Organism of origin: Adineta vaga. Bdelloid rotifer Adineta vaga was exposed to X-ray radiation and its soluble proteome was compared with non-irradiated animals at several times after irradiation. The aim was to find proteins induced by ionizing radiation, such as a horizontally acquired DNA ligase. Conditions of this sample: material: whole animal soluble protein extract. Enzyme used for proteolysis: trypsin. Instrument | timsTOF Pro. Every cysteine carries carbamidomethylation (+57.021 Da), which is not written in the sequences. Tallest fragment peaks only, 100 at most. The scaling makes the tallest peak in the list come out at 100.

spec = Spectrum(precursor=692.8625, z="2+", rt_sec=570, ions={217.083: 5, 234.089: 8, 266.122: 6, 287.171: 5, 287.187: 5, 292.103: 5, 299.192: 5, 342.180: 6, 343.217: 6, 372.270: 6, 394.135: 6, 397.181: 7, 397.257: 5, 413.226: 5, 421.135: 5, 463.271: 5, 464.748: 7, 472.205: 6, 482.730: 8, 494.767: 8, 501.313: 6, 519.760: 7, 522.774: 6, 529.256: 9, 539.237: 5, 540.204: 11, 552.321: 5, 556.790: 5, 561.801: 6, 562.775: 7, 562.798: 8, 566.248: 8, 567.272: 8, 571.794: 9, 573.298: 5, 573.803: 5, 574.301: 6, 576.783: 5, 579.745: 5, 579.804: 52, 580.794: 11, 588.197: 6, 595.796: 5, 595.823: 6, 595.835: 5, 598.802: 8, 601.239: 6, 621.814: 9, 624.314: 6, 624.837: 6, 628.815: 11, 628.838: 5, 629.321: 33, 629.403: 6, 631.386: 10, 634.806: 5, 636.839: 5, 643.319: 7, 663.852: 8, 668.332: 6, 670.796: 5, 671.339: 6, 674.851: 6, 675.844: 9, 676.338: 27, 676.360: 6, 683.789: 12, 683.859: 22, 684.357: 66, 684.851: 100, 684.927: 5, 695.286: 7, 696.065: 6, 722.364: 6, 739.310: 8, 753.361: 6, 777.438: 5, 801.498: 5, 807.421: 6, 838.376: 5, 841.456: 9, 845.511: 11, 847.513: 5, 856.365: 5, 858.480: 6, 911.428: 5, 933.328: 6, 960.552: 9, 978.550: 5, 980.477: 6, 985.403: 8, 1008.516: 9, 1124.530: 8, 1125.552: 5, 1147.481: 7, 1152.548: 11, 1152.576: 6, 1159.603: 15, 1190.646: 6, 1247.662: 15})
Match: HGTEDTITINRK
P(correct): 90%
PTMs: none
Molecular formula: C57H97N19O21
Calculated mass: 1383.7106 Da
Bonds covered: 5 of 11
Fragment assignments: 684.357 = precursor-NH3++ | 683.859 = precursor-H2O++ | 1247.662 = y11 | 540.204 = b5 | 845.511 = y7 | 631.386 = y5 | 960.552 = y8 | 595.823 = y10++ | 1190.646 = y10